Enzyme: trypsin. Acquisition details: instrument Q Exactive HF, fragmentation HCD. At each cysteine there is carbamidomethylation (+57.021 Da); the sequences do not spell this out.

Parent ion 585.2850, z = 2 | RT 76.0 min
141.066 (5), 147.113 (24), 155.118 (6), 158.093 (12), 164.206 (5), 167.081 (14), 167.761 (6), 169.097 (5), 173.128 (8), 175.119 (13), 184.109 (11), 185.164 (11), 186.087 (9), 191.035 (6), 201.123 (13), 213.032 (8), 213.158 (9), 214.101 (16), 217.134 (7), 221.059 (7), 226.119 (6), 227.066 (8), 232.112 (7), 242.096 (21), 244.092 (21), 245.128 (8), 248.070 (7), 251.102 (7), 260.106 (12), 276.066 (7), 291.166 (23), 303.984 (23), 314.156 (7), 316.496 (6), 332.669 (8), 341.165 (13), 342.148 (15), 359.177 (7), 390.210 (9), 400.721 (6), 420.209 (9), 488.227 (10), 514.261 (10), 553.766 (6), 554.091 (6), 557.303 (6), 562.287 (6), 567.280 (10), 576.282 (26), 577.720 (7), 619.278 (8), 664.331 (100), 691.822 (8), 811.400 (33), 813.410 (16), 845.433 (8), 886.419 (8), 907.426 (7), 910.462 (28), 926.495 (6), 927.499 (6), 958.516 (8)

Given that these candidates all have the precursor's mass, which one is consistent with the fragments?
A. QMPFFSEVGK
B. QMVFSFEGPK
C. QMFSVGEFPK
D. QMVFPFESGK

The answer is QMVFPFESGK, option D.

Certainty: 99%
Annotation: 147.113 (y1+); 217.134 (int(FP-CO)); 232.112 (a2+); 242.096 (b2-H2O+); 245.128 (int(FP)); 260.106 (b2+); 291.166 (y3+); 332.669 (y6++); 341.165 (b3-H2O+); 342.148 (b3-NH3+); 359.177 (b3+); 420.209 (y4+); 488.227 (b4-H2O+); 567.280 (y5+); 576.282 (prec-H2O++); 664.331 (y6+); 811.400 (y7+); 910.462 (y8+)